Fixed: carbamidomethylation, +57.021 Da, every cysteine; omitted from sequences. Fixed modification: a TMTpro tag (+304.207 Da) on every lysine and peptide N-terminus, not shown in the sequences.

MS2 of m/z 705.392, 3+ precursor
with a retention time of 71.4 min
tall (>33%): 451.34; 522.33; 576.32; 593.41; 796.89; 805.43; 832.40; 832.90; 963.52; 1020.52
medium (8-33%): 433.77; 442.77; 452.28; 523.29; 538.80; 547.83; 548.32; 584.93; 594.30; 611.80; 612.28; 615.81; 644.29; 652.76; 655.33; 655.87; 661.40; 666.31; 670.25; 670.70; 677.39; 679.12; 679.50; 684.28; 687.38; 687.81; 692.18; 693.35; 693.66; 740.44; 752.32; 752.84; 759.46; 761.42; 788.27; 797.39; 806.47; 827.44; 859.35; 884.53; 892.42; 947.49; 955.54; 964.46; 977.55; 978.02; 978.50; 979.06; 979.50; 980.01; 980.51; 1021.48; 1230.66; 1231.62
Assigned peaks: 442.77 = y6(2+), 451.34 = y1, 452.28 = y1+i, 522.33 = y2, 523.29 = y2+i, 547.83 = y8(2+), 576.32 = y9(2+), 593.41 = y3, 594.30 = y3+i, 611.80 = y10(2+), 615.81 = b9(2+), 644.29 = b10(2+), 655.33 = y11(2+), 687.81 = b11(2+), 740.44 = y4, 761.42 = b12(2+), 796.89 = b13(2+), 805.43 = b4, 806.47 = b4+i, 827.44 = y5, 832.40 = b14(2+), 884.53 = y6, 892.42 = b5, 963.52 = b6, 964.46 = b6+i, 980.51 = y7-17, 1020.52 = b7, 1021.48 = b7+i, 1230.66 = b9, 1231.62 = b9+i
Sequence: CNLISAGPLGSM(ox)AAK, probability 80%; or CNLISAGPIGSM(ox)AAK, probability 20%
Mass alone cannot separate the I and L versions.
Observed mass: 2113.154 Da

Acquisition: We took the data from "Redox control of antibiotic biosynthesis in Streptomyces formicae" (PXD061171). Origin (species): Streptomyces formicae. Sample conditions: material: whole-cell biomass; medium: SFM agar; time: 5 days growth. The protein sample was treated with trypsin for digestion. Spectra were recorded on Orbitrap Eclipse using CID fragmentation. Fragment masses are of low resolution, good to about 0.5 m/z.